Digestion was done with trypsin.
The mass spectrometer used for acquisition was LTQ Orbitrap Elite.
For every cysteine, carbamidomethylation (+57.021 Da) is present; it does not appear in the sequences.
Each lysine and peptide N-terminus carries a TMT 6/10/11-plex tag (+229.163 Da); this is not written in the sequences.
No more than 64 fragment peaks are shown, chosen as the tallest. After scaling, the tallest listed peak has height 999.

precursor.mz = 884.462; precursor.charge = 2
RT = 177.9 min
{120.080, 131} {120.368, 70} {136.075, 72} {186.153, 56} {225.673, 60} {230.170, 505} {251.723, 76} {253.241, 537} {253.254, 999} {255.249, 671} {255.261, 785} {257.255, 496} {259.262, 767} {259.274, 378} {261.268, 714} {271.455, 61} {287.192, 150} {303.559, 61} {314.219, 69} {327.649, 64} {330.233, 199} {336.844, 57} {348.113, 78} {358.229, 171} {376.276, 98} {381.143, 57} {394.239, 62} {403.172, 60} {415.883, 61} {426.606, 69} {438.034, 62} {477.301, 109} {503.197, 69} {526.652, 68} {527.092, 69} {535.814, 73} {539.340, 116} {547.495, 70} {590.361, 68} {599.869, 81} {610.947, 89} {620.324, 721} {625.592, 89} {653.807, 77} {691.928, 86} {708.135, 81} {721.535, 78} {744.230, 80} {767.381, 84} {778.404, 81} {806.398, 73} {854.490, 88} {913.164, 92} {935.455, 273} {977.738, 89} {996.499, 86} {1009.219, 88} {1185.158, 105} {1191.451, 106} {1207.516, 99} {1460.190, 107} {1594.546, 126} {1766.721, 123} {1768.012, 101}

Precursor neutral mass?
M = (m/z − 1.00728) × 2 = 1766.909 Da.

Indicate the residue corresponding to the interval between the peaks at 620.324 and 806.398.
Between the peaks lies a gap of 186.074, matching tryptophan (W), for which the residue mass is 186.079.

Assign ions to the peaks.
b4 = 620.324; whole tag = 230.170; a2 = 330.233; b2 = 358.229; b1 = 287.192; imm(F) = 120.080; y2 = 539.340; a3 = 477.301; y1 = 376.276; a5 = 778.404; b5 = 806.398; imm(Y) = 136.075

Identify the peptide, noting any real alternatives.
GAFDWEFFYK
Confidence in the match: 99%

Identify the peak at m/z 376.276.
At m/z 376.276 the ion is y1, which denotes the last residue (K), charge 1+.